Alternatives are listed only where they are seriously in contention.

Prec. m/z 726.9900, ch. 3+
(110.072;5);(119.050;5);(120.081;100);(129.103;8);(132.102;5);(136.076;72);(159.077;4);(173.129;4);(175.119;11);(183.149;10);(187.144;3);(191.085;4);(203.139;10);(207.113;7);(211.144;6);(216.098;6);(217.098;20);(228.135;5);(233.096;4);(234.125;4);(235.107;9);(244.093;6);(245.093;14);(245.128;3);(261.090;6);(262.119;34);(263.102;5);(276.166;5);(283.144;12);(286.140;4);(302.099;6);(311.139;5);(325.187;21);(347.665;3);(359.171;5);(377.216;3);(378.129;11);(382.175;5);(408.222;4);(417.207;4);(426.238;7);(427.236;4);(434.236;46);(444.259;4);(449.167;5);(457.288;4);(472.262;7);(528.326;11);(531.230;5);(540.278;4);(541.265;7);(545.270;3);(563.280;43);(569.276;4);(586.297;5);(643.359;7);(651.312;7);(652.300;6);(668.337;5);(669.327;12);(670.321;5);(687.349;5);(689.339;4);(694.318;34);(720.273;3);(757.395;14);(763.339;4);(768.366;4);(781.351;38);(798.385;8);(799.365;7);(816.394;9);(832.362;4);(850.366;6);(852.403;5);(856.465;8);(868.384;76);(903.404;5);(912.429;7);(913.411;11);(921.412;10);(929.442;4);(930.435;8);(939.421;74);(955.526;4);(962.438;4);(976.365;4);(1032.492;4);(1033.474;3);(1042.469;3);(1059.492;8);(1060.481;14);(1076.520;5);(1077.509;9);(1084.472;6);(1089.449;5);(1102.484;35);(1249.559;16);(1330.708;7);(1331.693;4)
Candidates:
1. FNPLNTNQ[+0.9840]FYASSMEGTTR, 40%
2. FNPLNTN[+0.9840]QFYASSMEGTTR, 40%
3. something else, 20%
Same sequence; the site is what is uncertain.
Annotated peaks (top candidate): immonium F (120.081), immonium Y (136.076), int(AS) (159.077), y1 (175.119), int(PL-CO) (183.149), int(YA-CO) (207.113), int(PL) (211.144), int(NT) (216.098), int(LN) (228.135), int(ME-CO) (233.096), a2 (234.125), int(YA) (235.107), int(NQ[+0.9840]) (244.093), b2-NH3 (245.093), int(ME) (261.090), b2 (262.119), y2 (276.166), int(FY-CO) (283.144), int(FY) (311.139), int(NPL) (325.187), y6 2+ (347.665), b3 (359.171), y3 (377.216), y7-H2O 2+ (382.175), y4-NH3 (417.207), int(PLNT) (426.238), y4 (434.236), a4 (444.259), b4 (472.262), int(PLNTN) (540.278), y5-H2O (545.270), y5 (563.280), b5-NH3 (569.276), b5 (586.297), b6-H2O (669.327), b6-NH3 (670.321), b6 (687.349), y6 (694.318), y7-H2O (763.339), y7 (781.351), y8-H2O (850.366), y8 (868.384), b8-H2O (912.429), b8-NH3 (913.411), y9-H2O (921.412), b8 (930.435), y9 (939.421), b9-H2O (1059.492), b9-NH3 (1060.481), b9 (1077.509), y10-H2O (1084.472), y10 (1102.484), y11 (1249.559)

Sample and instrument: The sample was obtained from Homo sapiens. Cleavage enzyme: trypsin. The method of fragmentation was HCD.